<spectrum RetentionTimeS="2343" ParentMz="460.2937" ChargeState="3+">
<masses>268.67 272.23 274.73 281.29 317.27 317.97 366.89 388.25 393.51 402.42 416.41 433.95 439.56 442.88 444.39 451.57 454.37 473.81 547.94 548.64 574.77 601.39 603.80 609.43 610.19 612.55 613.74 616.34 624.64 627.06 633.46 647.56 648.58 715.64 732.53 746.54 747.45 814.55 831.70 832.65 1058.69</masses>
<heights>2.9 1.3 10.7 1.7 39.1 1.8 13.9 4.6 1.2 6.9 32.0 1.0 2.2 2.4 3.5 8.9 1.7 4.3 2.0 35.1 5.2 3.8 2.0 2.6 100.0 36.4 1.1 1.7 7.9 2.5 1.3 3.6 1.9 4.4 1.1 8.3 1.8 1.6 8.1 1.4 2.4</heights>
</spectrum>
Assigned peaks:
b2	548.64
y5^2	416.41
b4^2	366.89
b2^2	274.73
y1	451.57
y5	831.70
b4-NH3	715.64
y3	647.56
y3 isotope	648.58
y5 isotope	832.65
Possible sequences:
* [+304.2071]-RSPSPVK[+304.2071] - likely, 75%
Measured neutral mass: 1377.859 Da

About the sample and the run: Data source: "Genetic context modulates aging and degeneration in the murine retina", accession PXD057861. Sample source (organism): Mus musculus. enzyme=trypsin. Precursors were fragmented using CID; instrument: Orbitrap Eclipse. Low-resolution MS/MS; allow 0.5 m/z on fragment masses.